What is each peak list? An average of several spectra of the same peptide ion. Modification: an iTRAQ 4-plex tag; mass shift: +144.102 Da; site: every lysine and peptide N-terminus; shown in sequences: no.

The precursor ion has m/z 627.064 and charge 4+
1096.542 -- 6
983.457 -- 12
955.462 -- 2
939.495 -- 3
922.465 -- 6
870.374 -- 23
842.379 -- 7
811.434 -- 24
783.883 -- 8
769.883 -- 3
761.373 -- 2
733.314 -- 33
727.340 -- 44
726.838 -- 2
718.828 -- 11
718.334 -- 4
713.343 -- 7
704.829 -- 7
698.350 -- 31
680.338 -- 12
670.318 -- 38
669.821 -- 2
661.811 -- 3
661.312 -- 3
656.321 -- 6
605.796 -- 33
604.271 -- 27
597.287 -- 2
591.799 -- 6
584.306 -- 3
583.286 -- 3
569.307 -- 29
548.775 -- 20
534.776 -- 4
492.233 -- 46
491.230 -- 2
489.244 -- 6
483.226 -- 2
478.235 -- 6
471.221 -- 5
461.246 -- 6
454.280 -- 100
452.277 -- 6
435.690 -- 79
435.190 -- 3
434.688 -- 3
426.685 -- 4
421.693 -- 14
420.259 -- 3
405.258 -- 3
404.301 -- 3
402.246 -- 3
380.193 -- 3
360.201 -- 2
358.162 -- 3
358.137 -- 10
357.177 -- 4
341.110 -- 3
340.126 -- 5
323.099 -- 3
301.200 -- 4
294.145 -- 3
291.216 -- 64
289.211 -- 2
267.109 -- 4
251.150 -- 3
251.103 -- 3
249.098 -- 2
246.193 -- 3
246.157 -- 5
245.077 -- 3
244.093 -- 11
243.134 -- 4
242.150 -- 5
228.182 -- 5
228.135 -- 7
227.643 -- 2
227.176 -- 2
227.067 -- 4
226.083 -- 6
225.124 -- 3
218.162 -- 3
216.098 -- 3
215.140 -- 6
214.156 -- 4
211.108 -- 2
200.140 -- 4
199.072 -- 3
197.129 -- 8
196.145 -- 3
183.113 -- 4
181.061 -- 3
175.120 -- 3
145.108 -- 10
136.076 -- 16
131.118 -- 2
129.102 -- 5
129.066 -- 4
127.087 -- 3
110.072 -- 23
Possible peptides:
* TNEDEHLLNENIQIEDYK	0.99
Modified residues: only the fixed ones
Formula: C102[13C]6H169N27[15N]2O39
Cleavages seen: 17 of 17
Taxon: Plasmodium falciparum
Ions assigned:
y(2) 454.280
b(6)++ 435.690
y(1) 291.216
b(7)++ 492.233
b(11)++ 727.340
b(10)++ 670.318
b(9)++ 605.796
b(5) 733.314
y(4) 698.350
y(3) 569.307
b(4) 604.271
y(5) 811.434
immonium H 110.072
b(6) 870.374
b(8)++ 548.775
immonium Y 136.076
y(4)-H2O 680.338
b(7) 983.457
b(11)-NH3++ 718.828
int NE 244.093
cleaved tag 145.108
int NEN 358.137
b(12)++ 783.883
a(6) 842.379
int LN 228.135
b(8) 1096.542
b(3) 489.244
int IE-CO 215.140
int NE-H2O 226.083
a(3) 461.246
y(6)-NH3 922.465
b(1) 246.157
int NEN-H2O 340.126
int LNEN 471.221
int IQ 242.150
int EH 267.109
int IE 243.134
int IQ-CO 214.156
int LNE 357.177
b(6)-H2O++ 426.685
int LN-CO 200.140
int ED-H2O 227.067
b(11)-H2O++ 718.334
a(1) 218.162
b(10)-NH3++ 661.811
int ED 245.077
int EHL 380.193
y(6) 939.495
int IE-H2O 225.124
int NE-CO 216.098
b(10)-H2O++ 661.312
int IED 358.162
int HL 251.150
b(2) 360.201
y(2)++ 227.643
a(7) 955.462
int LL 227.176
b(7)-H2O++ 483.226
b(9)-NH3++ 597.287
int EH-H2O 249.098

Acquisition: Organism(s): Plasmodium falciparum. Fragmentation = HCD.